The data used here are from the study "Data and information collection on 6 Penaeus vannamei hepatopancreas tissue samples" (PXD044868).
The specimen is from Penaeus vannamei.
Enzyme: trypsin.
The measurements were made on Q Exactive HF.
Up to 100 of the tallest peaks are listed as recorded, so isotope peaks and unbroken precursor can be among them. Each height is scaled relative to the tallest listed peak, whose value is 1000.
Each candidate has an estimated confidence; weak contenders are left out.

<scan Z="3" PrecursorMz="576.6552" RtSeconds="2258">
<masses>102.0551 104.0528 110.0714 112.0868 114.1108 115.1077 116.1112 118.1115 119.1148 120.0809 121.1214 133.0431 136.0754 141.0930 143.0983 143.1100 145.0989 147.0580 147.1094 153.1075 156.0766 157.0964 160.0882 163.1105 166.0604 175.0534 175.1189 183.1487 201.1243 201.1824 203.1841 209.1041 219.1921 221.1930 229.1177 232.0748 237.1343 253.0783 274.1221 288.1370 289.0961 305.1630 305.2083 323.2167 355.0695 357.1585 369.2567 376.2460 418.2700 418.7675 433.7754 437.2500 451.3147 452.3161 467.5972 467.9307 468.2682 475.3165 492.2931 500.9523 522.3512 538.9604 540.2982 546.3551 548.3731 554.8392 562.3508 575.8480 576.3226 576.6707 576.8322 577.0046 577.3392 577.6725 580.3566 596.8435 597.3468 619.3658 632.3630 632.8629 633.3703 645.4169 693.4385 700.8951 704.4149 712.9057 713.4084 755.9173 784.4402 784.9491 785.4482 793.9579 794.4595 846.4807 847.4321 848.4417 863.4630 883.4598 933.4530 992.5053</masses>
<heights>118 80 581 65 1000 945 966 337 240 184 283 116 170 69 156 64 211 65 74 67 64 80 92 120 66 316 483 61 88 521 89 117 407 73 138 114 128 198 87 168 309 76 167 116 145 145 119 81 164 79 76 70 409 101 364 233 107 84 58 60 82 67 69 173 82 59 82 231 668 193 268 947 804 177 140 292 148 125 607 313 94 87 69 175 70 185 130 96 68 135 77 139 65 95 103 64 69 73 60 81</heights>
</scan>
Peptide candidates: {"LDVHAIEDLK[iTRAQ8plex]DR": "99%"}
Chemical formula: C68[13C]7H126N21[15N]O24
Precursor mass error: -4.8 ppm
Share of listed intensity explained: 41%
From protein: Alanine--tRNA ligase (C7M84_024675, A0A3R7PZK5)
Protein positions: 495-506
Protein's organism: Penaeus vannamei
Measured neutral mass: 1726.944 Da
Order not shown by the fragments: E7-D8, L9-D11
Annotated peaks:
mz,ion
114.1108,reporter
116.1112,reporter
115.1077,reporter
632.3630,y8++
110.0714,Imm-H
175.1189,y1
467.5972,y9+++
118.1115,reporter
632.8629,y8++ isotope
596.8435,y7++
121.1214,reporter
119.1148,reporter
467.9307,y9+++ isotope
700.8951,y9++
418.2700,y4++
597.3468,y7++ isotope
229.1177,b2
102.0551,Imm-E
468.2682,y9+++ 2nd isotope
633.3703,y8++ 2nd isotope
201.1243,a2
418.7675,y4++ isotope
540.2982,y6++
538.9604,y11+++
112.0868,Imm-R-NH3